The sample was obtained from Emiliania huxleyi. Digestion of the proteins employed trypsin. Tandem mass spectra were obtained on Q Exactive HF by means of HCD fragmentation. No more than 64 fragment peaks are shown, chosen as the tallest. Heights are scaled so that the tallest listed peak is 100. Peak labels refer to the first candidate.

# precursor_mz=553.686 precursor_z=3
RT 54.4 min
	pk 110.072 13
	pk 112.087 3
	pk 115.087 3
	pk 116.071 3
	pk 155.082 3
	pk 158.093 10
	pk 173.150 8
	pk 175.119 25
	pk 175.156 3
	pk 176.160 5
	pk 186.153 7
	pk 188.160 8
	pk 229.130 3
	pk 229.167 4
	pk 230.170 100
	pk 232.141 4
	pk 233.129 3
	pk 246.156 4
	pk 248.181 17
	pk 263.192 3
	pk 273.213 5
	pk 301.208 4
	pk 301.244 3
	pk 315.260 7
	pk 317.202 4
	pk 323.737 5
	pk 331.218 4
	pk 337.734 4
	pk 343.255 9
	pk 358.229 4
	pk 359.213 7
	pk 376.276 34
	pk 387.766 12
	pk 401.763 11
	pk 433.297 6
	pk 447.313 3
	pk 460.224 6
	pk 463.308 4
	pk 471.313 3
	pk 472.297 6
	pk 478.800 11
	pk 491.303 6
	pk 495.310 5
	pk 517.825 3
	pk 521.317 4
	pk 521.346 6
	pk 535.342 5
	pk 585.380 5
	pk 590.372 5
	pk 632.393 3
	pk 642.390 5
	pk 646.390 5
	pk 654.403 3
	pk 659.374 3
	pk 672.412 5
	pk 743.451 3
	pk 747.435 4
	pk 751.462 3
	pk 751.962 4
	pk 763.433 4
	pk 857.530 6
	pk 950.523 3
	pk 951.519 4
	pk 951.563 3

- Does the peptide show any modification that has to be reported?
  Reportable modification: yes; a TMT 6/10/11-plex tag on the N-terminus, a TMT 6/10/11-plex tag on K2 and a TMT 6/10/11-plex tag on K9.

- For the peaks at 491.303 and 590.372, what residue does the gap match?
  The difference is 99.069, which corresponds to valine (V), residue mass 99.068.

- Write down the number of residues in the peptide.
  The peptide is 9 residues long.

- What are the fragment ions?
  376.276 -> y1, 491.303 -> y2, 246.156 -> y2²⁺, 590.372 -> y3, 857.530 -> y6, 317.202 -> b1, 337.734 -> b2²⁺, 401.763 -> b3²⁺, 478.800 -> b5²⁺, 535.342 -> b6²⁺, 642.390 -> b8²⁺, 743.451 -> y5-NH3, 230.170 -> intact tag

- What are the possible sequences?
    [TMT6plex]-SK[TMT6plex]QPGLVDK[TMT6plex] (prob. 0.99)